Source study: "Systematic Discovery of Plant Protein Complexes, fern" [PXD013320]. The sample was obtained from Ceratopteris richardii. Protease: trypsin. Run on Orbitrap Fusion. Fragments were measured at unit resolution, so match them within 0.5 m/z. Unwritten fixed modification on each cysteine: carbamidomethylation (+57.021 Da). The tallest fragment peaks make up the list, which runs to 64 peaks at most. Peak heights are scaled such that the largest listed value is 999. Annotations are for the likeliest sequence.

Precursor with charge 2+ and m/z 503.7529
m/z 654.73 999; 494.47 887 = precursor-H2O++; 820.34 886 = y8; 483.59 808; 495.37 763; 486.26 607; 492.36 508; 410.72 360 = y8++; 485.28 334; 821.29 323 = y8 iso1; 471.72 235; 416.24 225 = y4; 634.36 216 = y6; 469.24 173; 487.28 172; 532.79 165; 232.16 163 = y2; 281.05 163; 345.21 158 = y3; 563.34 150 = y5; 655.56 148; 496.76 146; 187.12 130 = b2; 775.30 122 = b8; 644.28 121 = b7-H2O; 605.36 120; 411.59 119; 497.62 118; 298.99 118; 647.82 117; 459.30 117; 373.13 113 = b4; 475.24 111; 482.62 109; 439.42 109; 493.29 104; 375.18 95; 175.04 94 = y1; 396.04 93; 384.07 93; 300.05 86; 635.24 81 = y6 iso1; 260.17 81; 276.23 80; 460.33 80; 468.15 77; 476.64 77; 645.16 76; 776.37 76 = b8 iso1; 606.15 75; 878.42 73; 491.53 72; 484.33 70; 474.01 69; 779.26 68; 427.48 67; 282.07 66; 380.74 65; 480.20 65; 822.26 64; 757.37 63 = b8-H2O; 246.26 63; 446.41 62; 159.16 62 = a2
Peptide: SVGEAM(ox)ALGR
Reliability: 0.99
Formula: C40H71N13O15S | Calculated mass: 1005.4913 Da | Mass error: -0.1 ppm | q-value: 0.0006 | From protein: Carbamoyl phosphate synthase arginine-specific large chain, chloroplastic (KP509_04G106800, A0A8T2V0C5) | Location: 507-516 | Protein's organism: Ceratopteris richardii | Precursor neutral mass: 1005.491 Da | Order not fixed by the main ion series: S1-V2, G3-E4